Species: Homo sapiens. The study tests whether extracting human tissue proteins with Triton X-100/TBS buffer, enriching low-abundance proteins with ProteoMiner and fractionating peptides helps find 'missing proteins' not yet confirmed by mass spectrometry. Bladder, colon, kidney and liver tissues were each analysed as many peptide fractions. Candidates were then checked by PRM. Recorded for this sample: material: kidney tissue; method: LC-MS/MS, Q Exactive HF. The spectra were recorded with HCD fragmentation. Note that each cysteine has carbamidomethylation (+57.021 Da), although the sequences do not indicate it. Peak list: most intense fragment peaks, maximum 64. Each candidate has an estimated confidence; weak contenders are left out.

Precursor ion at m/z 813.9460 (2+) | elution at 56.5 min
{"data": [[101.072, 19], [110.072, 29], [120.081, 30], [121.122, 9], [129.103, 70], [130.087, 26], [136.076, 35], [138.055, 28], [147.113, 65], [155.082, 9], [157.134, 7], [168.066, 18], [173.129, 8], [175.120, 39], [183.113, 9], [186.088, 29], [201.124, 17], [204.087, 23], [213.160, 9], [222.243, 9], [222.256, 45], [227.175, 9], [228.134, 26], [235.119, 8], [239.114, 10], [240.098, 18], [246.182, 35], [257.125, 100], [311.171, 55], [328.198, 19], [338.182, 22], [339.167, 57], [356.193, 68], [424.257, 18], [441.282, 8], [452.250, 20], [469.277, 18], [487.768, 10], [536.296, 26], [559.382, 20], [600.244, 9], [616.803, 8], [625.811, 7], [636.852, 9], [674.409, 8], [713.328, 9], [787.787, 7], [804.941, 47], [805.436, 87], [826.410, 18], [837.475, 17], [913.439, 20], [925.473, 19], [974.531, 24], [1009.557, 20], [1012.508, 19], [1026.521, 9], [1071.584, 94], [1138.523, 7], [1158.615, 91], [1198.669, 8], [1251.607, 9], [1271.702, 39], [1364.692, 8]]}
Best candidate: QGAVISPHYDSLLVK 0.99
PTMs: none | Molecular formula: C74H119N19O22 | Cleavages seen: 11 of 14 | Organism: Homo sapiens | Precursor neutral mass: 1625.877 Da | Order not shown by the fragments: Q1-G2, S11-L13
Fragment annotation: a1 = 101.072, H immonium = 110.072, y1-H2O = 129.103, y1-NH3 = 130.087, Y immonium = 136.076, y1 = 147.113, internal-IS-CO = 173.129, internal-IS-H2O = 183.113, b2 = 186.088, internal-IS = 201.124, internal-VI = 213.160, internal-LL = 227.175, internal-GAV = 228.134, internal-PH = 235.119, b3-H2O = 239.114, b3-NH3 = 240.098, y2 = 246.182, b3 = 257.125, a4 = 328.198, b4-H2O = 338.182, b4-NH3 = 339.167, b4 = 356.193, a5 = 441.282, b5-NH3 = 452.250, b5 = 469.277, y8++ = 487.768, y9++ = 536.296, y5 = 559.382, internal-PHYDS = 600.244, b12-H2O++ = 625.811, y6 = 674.409, internal-PHYDSL = 713.328, p-H2O++ = 804.941, p-NH3++ = 805.436, y7 = 837.475, y8 = 974.531, y9 = 1071.584, b11-NH3 = 1138.523, y10 = 1158.615, b12-NH3 = 1251.607, y11 = 1271.702, b13-NH3 = 1364.692